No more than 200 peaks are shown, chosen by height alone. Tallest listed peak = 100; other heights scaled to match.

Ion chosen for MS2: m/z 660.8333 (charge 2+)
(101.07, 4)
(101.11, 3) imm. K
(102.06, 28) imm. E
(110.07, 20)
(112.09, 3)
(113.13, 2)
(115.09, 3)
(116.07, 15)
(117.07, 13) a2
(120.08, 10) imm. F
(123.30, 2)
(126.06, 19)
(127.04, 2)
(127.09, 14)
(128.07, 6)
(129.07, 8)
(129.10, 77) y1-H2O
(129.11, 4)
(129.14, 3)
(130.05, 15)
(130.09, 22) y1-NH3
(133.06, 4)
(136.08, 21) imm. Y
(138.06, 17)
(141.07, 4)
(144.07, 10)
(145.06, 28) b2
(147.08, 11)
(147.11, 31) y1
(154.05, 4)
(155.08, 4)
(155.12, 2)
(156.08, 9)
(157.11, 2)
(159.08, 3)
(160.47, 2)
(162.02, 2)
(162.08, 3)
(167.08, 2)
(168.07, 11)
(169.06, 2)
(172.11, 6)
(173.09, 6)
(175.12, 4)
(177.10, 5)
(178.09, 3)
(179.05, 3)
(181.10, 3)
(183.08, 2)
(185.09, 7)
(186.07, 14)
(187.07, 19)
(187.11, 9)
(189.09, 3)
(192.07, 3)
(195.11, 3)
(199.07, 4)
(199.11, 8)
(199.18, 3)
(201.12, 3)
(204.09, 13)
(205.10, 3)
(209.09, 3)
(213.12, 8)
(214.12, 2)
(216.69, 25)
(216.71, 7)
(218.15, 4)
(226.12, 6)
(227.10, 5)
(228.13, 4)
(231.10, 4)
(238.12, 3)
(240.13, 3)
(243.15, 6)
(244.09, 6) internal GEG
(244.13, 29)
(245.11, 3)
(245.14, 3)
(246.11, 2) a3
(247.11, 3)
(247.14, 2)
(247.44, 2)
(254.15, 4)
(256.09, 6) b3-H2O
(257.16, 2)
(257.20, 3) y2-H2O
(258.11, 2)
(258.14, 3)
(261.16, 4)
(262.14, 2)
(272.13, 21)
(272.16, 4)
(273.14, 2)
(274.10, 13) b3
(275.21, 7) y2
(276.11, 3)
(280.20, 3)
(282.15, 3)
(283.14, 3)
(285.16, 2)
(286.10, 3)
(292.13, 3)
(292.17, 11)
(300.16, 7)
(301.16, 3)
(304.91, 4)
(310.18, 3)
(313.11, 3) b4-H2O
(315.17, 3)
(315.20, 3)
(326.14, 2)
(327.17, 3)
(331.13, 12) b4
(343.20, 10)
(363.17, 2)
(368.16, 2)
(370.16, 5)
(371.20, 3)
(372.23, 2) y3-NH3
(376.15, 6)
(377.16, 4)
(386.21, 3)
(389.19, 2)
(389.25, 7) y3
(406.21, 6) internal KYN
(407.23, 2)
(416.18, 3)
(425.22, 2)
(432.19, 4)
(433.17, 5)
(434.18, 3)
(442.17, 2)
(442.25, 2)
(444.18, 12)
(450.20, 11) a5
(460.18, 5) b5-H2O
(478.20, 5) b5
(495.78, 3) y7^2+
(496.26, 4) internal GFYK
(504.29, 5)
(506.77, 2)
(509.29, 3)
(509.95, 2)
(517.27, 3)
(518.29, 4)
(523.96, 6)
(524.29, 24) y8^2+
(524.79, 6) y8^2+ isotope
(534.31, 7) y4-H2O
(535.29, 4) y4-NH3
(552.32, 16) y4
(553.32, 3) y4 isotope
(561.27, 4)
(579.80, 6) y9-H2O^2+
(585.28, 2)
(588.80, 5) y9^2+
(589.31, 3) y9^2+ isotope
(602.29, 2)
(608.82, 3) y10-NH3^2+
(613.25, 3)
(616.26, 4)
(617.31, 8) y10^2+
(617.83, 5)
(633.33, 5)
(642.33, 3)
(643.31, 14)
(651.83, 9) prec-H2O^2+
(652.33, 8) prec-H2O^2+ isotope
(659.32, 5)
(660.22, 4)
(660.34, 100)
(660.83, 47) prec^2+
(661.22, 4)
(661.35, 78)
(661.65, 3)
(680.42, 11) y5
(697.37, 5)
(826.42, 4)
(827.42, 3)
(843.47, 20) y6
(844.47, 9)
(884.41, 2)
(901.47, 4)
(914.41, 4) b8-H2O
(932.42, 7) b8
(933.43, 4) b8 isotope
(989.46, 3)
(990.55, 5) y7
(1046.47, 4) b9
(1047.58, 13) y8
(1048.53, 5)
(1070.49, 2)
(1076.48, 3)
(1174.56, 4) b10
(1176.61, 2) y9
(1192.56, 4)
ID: SGEGFYKYNKK
Estimated probability: 99%
Not ruled out: -
Modifications: none
Formula: C61H89N15O18
Monoisotopic mass: 1319.6510 Da
Error: +0.8 ppm
Explained intensity: 37%
Bond coverage: 10 of 10
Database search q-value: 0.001
Organism: Hermetia illucens
Measured neutral mass: 1319.652 Da

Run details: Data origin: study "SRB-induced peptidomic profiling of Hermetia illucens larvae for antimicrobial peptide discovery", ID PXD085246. Sample organism: Hermetia illucens. Whole larvae collected 24 h after injection were ground in liquid nitrogen and lysed in 8 M urea with protease inhibitor, sonicated and centrifuged; peptides were collected by ultrafiltration and analysed by EASY-nLC 1200 nanoLC-MS/MS on a Q Exactive HF-X. Experimental condition: material: whole larvae; time: fifth-instar larvae, 24 h after challenge; treatment: untreated control; extract: 8 M urea lysate, ultrafiltration filtrate (peptides). The peptides went into the measurement without being digested by a protease. The spectra come from Q Exactive HF-X, and fragmentation was by HCD.